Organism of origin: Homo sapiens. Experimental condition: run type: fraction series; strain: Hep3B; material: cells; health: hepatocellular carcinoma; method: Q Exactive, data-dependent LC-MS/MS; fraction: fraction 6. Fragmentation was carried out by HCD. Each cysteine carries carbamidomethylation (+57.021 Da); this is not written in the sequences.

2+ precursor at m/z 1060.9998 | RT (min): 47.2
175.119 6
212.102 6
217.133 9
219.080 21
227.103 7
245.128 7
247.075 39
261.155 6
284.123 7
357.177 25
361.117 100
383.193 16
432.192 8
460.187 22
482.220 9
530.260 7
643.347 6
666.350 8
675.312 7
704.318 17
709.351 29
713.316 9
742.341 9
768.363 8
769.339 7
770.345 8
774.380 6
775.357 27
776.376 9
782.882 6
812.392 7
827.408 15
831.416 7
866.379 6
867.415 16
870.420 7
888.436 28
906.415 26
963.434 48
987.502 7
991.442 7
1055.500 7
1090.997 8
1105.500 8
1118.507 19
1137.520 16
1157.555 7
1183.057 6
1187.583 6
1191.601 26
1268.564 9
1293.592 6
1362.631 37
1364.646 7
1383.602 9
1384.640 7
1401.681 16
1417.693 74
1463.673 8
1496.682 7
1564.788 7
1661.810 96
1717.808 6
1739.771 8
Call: DMNVPFPEGFVIANDVDNK
Assignment confidence: very high, 99%
Alternative assignments: none found
Calculated mass: 2119.9885 Da | Error: -1.6 ppm | Explained intensity: 57% | Backbone bonds with an ion: 11 of 18 | Protein: RNA cytosine C(5)-methyltransferase NSUN2 (NSUN2, Q08J23) | Residues: 201-219 | Taxon: Homo sapiens | Observed mass: 2119.985 Da
Fragment matches: y2 = 261.155; y7 = 775.357; y8 = 888.436; y9 = 987.502; y11 = 1191.601; y13++ = 709.351; y14 = 1564.788; y14++ = 782.882; y15 = 1661.810; y15++ = 831.416; b2 = 247.075; b3 = 361.117; b4 = 460.187; b6 = 704.318; b13 = 1417.693; y8-H2O = 870.420; y14-NH3++ = 774.380; a2 = 219.080; a4 = 432.192; int(PF-CO) = 217.133; int(PE) = 227.103; int(PF) = 245.128; int(PEG) = 284.123; int(PEGFV) = 530.260; int(PEGFVI) = 643.347; int(PFPEGF) = 675.312